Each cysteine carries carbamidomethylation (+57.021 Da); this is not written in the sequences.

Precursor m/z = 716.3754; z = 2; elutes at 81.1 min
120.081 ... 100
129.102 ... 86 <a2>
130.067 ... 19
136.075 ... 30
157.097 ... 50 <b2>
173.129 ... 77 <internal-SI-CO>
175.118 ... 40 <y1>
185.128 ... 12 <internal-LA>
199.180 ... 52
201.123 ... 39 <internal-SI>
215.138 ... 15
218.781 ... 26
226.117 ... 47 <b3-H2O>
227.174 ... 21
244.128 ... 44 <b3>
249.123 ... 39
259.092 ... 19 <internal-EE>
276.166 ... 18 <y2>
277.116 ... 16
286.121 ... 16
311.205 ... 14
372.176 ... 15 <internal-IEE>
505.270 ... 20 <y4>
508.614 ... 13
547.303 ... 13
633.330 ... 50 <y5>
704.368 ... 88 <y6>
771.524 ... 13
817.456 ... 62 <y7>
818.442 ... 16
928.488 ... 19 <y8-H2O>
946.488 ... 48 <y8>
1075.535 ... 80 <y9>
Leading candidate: GVSIEELAQQTTR
Conf.: 99%
Competing matches: -
Mods: none
Chemical formula: C59H102N18O23
Error: -0.2 ppm
Bond coverage: 10 of 12
Protein match: Deoxyribonuclease (PMI0868, B4ETD6)
Measured neutral mass: 1430.736 Da
Order taken from the database: G1-V2, Q10-T11

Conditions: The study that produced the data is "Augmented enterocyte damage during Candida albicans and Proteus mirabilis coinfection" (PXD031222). Species listed for the study: Candida albicans and Proteus mirabilis HI4320. Sample details: strain: HI4320; medium: KBM cell culture medium; treatment: none (unconditioned medium); time: 5 h. Protease used: trypsin. Instrument of acquisition: Q Exactive HF.